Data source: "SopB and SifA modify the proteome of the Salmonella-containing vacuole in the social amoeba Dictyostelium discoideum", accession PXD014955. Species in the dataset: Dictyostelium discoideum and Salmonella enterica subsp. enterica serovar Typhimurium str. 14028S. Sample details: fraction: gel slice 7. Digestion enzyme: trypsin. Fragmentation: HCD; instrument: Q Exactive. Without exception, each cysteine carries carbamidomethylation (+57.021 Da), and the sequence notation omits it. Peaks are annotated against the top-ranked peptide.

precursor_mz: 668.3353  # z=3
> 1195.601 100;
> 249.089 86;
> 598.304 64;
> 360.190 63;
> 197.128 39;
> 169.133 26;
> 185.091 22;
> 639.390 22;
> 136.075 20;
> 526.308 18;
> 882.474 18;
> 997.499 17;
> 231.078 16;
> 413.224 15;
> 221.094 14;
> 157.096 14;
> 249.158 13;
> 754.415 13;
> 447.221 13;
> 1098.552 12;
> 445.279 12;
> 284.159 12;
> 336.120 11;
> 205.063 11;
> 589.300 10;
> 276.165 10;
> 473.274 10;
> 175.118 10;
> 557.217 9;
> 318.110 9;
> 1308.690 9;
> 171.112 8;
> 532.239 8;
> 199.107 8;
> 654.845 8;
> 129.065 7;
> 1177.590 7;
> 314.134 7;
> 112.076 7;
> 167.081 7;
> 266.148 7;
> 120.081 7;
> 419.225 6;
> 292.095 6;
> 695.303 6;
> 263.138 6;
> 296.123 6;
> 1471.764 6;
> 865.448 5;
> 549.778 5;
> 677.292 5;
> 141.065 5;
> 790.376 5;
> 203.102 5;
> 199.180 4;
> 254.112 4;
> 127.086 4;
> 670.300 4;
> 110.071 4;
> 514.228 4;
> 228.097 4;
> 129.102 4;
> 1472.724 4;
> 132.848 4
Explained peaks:
m/z 175.118: y1 +R
m/z 276.165: y2 +T
m/z 413.224: y3 +H
m/z 526.308: y4 +L
m/z 639.390: y5 +I
m/z 754.415: y6 +D
m/z 882.474: y7 +Q
m/z 997.499: y8 +D
m/z 1098.552: y9 +T
m/z 549.778: y9^2+
m/z 1195.601: y10 +P
m/z 598.304: y10^2+
m/z 1308.690: y11 +I
m/z 654.845: y11^2+
m/z 249.089: b2 +M(ox)T
m/z 336.120: b3 +S
m/z 532.239: b5 +PV
m/z 695.303: b6 +Y
m/z 865.448: y7-NH3
m/z 1177.590: y10-H2O
m/z 589.300: y10-H2O^2+
m/z 185.091: b2-CH4SO
m/z 231.078: b2-H2O
m/z 318.110: b3-H2O
m/z 514.228: b5-H2O
m/z 677.292: b6-H2O
m/z 790.376: b7-H2O
m/z 221.094: a2
m/z 169.133: int(PV-CO)
m/z 171.112: int(PT-CO)
m/z 197.128: int(PV)
m/z 199.107: int(PT)
m/z 263.138: int(VY)
m/z 266.148: int(SPV-H2O)
m/z 284.159: int(SPV)
m/z 296.123: int(PTD-H2O)
m/z 314.134: int(PTD)
m/z 360.190: int(PVY)
m/z 447.221: int(SPVY)
m/z 473.274: int(PVYI)
m/z 557.217: int(PTDQD)
m/z 670.300: int(PTDQDI)
m/z 110.071: imm H
m/z 136.075: imm Y
Match: M(ox)TSPVYIPTDQDILHTR
Confidence: 99%
Formula: C87H139N23O29S
Calculated monoisotopic mass: 2001.9830 Da
Protein's organism: Dictyostelium discoideum
Observed mass: 2001.984 Da